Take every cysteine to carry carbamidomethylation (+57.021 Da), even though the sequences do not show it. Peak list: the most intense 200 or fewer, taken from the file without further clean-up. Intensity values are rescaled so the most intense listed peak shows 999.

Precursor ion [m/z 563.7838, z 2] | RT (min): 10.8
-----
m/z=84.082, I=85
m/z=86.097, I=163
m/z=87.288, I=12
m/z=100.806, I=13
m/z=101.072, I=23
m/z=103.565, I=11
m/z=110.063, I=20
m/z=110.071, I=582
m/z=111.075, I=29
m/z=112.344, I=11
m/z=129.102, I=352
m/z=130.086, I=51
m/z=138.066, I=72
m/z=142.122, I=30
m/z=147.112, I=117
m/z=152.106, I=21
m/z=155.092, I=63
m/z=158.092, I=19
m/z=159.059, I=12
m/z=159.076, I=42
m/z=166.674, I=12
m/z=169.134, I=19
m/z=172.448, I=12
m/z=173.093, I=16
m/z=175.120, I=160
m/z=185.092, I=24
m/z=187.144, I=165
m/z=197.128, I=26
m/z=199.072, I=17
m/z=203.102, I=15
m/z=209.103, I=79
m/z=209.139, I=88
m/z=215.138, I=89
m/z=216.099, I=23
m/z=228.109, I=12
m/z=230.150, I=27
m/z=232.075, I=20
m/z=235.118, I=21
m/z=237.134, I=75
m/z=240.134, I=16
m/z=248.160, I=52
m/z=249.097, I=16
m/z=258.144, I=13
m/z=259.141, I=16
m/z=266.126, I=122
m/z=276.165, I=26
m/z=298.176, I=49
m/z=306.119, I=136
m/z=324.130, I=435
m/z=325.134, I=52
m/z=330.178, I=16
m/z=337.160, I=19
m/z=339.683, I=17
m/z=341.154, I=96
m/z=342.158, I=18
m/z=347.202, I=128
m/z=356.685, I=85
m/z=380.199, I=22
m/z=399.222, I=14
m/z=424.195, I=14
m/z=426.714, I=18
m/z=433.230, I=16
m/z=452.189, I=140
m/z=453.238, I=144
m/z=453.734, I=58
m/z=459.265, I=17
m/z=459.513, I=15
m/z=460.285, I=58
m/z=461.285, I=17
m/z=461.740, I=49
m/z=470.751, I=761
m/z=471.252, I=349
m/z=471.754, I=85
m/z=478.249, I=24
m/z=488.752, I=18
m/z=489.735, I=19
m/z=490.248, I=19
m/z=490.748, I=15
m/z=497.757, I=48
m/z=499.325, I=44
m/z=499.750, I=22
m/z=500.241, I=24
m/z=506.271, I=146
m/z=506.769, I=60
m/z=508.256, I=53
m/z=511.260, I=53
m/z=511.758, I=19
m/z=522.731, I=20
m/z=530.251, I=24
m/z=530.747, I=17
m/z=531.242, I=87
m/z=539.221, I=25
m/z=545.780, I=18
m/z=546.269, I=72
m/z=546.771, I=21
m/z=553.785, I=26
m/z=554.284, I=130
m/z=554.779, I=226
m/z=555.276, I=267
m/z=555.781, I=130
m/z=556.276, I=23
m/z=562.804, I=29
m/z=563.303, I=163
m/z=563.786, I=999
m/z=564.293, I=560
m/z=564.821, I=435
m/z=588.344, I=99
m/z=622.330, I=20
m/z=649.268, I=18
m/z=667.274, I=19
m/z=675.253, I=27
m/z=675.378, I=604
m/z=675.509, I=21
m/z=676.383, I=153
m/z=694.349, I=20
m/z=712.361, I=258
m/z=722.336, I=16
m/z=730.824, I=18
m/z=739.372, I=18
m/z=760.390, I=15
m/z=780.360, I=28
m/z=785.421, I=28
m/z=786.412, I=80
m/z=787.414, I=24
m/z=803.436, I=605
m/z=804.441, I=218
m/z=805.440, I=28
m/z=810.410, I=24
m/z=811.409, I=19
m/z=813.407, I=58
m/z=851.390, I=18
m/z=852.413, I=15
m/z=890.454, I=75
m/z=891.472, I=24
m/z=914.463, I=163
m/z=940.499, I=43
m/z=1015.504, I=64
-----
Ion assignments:
mz,ion
86.097,imm. L/I
101.072,imm. Q
110.071,imm. H
111.075,imm. H M+1
158.092,y(1)-17
159.076,a(2)
173.093,internal-AT
175.120,y(1)
209.103,internal-AH
216.099,internal-QS
259.141,y(2)-17
266.126,internal-HQ
276.165,y(2)
306.119,b(3)-18
324.130,b(3)
325.134,b(3) M+1
330.178,y(3)-17
337.160,internal-AHQ
347.202,y(3)
424.195,a(4)
452.189,b(4)
460.285,y(4)
461.285,y(4) M+1
461.740,y(8)-18^2
470.751,y(8)^2
471.252,y(8)^2 M+1
471.754,y(8)^2 M+2
497.757,y(9)-17^2
506.271,y(9)^2
506.769,y(9)^2 M+1
539.221,b(5)
554.779,parent-18^2
555.276,parent-17^2
555.781,parent-17^2 M+1
563.786,parent^2
588.344,y(5)
649.268,b(6)-18
667.274,b(6)
675.378,y(6)
676.383,y(6) M+1
780.360,b(7)
785.421,y(7)-18
786.412,y(7)-17
787.414,y(7)-17 M+1
803.436,y(7)
804.441,y(7) M+1
805.440,y(7) M+2
851.390,b(8)
940.499,y(8)
What it could be:
1. DAHQSQIATR (confidence 0.99)
Modified residues: none
Mass error: +0.3 ppm
Bonds covered: 9 of 9
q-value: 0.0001
Residues the ladder does not order: none

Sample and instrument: Proteins were cut into peptides with trypsin.